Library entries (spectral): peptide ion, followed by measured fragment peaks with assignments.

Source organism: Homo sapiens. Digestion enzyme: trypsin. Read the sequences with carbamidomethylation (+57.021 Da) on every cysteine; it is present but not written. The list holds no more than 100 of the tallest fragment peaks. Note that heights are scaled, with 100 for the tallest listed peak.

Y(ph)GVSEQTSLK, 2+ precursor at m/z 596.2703
216.044 6 a1
258.147 10
283.406 1
304.911 2
351.727 1
371.964 1
372.135 9
372.430 2
372.926 2
373.143 8
392.160 8
412.210 6
416.297 3
430.108 6
438.238 9
448.274 4 y4
448.914 1
459.155 7
460.116 9
463.152 5
470.794 1
479.216 7
486.702 10
487.717 8
488.369 1
499.181 11
507.198 7
523.262 10
532.328 1
533.214 3
540.227 11
541.141 6
545.133 6
548.555 3
548.756 8
569.743 7
570.226 3
573.728 5
576.337 18 y5
579.725 9
587.661 1
588.252 26
598.357 2
603.379 7
610.351 8
611.946 2
646.306 5
649.450 4
667.223 7
673.306 3
688.364 4
705.189 1
705.373 23 y6
705.391 4
727.289 2
742.405 1
755.453 4
774.398 4 y7-H2O
777.244 3
780.253 3
781.947 4
792.410 100 y7
792.490 4
793.452 3
802.338 5
807.288 9
810.275 3
814.431 3
820.347 5
820.466 5
845.304 6 b7
845.404 3
872.365 3
874.466 7
891.290 5
891.472 10 y8
896.379 6
914.436 4
930.491 4 y9-H2O
935.369 7
948.492 20 y9
949.537 4
949.616 2
950.456 7
956.413 4
956.430 8
974.434 9
974.479 5
974.858 1
989.568 1
1002.434 6
1018.399 1
1028.408 6
1036.434 7
1045.487 3
1046.413 3
1064.407 4
1075.498 4
1077.370 2
1108.725 1
Estimated confidence: very strong

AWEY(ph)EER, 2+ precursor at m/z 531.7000
230.132 3 a2
231.179 1
244.169 2
258.126 2 b2
287.136 2 y2-NH3
288.135 4
301.153 2
316.140 1
356.049 2
373.082 1 internal EY(ph)
385.151 2
385.633 2
388.170 2
398.169 2
403.142 4 y5 2+
417.257 3
433.211 2 y3
442.646 2
474.725 2
478.173 2
478.661 2
478.674 4
479.164 7
484.112 5 internal EY(ph)E-H2O
487.209 2
487.674 3 y6-NH3 2+
488.170 8
488.736 3
497.682 2
502.128 2 internal EY(ph)E
514.186 3
518.294 2
523.203 3
527.212 2
528.283 2
589.316 2
595.164 1
596.270 2
613.180 1
634.331 1
660.207 2
676.240 14 y4
677.253 3
677.286 1
688.198 1
691.260 2
700.342 1
704.356 2
708.308 2
770.255 3
787.267 22 y5-H2O
787.308 1
788.288 4
796.336 2
804.986 1
805.278 100 y5
805.308 7
805.326 2
806.446 1
816.272 1
818.423 2
819.383 1
835.382 2
915.335 2
955.360 1
991.346 2
991.359 38 y6
1043.496 9
Estimated confidence: strong